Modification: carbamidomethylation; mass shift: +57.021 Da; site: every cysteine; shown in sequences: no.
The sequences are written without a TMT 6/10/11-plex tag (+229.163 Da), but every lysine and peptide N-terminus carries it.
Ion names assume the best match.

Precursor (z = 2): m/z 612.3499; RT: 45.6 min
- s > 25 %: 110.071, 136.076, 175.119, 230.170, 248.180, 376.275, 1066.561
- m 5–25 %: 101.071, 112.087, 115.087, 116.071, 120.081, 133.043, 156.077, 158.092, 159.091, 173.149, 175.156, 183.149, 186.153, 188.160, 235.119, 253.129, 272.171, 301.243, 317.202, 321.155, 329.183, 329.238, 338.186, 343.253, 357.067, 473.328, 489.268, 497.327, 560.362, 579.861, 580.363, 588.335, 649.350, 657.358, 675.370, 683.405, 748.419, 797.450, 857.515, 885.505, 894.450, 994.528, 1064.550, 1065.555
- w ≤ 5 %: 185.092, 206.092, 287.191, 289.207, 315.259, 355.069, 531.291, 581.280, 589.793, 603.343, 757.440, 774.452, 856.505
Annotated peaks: 112.087 immonium R-NH3, 133.043 immonium C(cam), 136.076 immonium Y, 158.092 y1-NH3, 175.119 y1, 230.170 cleaved tag, 301.243 a1, 321.155 y2-NH3, 329.238 b1, 489.268 b2, 531.291 y4-NH3, 588.335 b3, 657.358 b4-H2O, 675.370 b4, 857.515 a6, 885.505 b6, 894.450 y7
Proposed peptide: VCVSPIYR as its M+1 isotope
ID confidence: 85%
Close rivals: SFGQVISTR, probability 10%
PTMs: only the fixed ones
Elemental formula: C52[13C]4H92N13[15N]O14S
Monoisotopic mass: 1221.6743 Da
Matched intensity: 37%
Bonds covered: 6 of 7
Residues whose order the peaks leave open: P5-I6

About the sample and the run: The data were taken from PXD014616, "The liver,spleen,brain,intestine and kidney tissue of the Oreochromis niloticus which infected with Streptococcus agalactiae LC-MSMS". The specimen is from Oreochromis niloticus niloticus. Recorded for this sample: fraction: 10. Cleavage enzyme: trypsin. Acquired on Q Exactive with HCD.